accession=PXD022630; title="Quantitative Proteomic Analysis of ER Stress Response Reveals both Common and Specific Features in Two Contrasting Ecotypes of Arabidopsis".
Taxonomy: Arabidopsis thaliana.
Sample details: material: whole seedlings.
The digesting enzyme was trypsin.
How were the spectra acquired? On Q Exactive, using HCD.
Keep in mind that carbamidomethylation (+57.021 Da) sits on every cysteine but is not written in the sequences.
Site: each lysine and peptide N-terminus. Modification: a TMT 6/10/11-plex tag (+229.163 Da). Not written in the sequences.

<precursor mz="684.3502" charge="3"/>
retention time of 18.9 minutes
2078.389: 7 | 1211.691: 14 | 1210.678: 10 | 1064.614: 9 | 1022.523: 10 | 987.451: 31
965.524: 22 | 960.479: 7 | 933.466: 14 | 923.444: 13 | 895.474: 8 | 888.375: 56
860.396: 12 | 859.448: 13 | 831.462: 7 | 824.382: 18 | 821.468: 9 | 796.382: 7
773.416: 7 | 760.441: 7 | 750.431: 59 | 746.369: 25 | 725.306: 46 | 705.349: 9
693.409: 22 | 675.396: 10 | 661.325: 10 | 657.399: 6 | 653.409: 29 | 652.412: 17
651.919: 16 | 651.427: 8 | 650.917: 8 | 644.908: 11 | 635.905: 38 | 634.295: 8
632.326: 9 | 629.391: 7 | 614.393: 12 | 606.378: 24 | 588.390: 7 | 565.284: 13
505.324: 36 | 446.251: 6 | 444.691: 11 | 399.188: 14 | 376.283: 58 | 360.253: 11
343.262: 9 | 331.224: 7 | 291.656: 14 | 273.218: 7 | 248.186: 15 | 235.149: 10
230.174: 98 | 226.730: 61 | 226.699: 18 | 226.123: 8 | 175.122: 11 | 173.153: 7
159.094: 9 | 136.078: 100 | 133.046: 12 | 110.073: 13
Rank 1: M[+15.9949]MGCYVVGSAGSTEK (possible, 60%); MM[+15.9949]GCYVVGSAGSTEK (possible, 40%)
These differ only in where the modification sits.
Peak labels under the best match:
mz,ion
133.046,immonium C(cam)
136.078,immonium Y
230.174,tag ion
376.283,y1
446.251,y7-NH3++
505.324,y2
565.284,b3
606.378,y3
675.396,y4-H2O
693.409,y4
725.306,b4
750.431,y5
821.468,y6
824.382,b5-CH4SO
888.375,b5
923.444,b6-CH4SO
965.524,y8
987.451,b6
1022.523,b7-CH4SO
1064.614,y9